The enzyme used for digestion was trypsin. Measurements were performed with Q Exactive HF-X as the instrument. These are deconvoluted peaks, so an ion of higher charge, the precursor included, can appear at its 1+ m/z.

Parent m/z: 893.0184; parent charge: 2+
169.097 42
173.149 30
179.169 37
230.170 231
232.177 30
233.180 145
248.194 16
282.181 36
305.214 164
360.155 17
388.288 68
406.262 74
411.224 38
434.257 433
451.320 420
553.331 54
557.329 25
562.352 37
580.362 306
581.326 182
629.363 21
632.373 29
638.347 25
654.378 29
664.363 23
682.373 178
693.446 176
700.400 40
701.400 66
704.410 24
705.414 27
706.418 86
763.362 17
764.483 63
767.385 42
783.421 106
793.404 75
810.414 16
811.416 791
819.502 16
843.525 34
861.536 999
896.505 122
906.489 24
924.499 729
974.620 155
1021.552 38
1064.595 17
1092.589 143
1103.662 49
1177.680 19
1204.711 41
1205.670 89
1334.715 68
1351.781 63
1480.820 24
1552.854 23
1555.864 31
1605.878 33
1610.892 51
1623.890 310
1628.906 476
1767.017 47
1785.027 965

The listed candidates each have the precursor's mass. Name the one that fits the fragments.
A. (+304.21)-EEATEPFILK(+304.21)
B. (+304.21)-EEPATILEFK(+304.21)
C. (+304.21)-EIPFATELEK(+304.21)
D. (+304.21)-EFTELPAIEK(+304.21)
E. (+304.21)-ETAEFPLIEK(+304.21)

It's D: (+304.21)-EFTELPAIEK(+304.21). Count the b and y ions that match: 4 for A, 4 for B, 8 for C, 18 for D and 8 for E.

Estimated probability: 99%
Fragment assignments:
| m/z | ion |
|---|---|
| 169.097 | internal-PA |
| 282.181 | internal-LPA |
| 305.214 | whole tag |
| 406.262 | a(1) |
| 411.224 | internal-ELPA |
| 434.257 | b(1) |
| 451.320 | y(1) |
| 553.331 | a(2) |
| 562.352 | y(2)-H2O |
| 580.362 | y(2) |
| 581.326 | b(2) |
| 654.378 | a(3) |
| 664.363 | b(3)-H2O |
| 682.373 | b(3) |
| 693.446 | y(3) |
| 764.483 | y(4) |
| 783.421 | a(4) |
| 793.404 | b(4)-H2O |
| 811.416 | b(4) |
| 843.525 | y(5)-H2O |
| 861.536 | y(5) |
| 896.505 | a(5) |
| 906.489 | b(5)-H2O |
| 924.499 | b(5) |
| 974.620 | y(6) |
| 1021.552 | b(6) |
| 1064.595 | a(7) |
| 1092.589 | b(7) |
| 1103.662 | y(7) |
| 1177.680 | a(8) |
| 1204.711 | y(8) |
| 1205.670 | b(8) |
| 1334.715 | b(9) |
| 1351.781 | y(9) |
| 1785.027 | prec |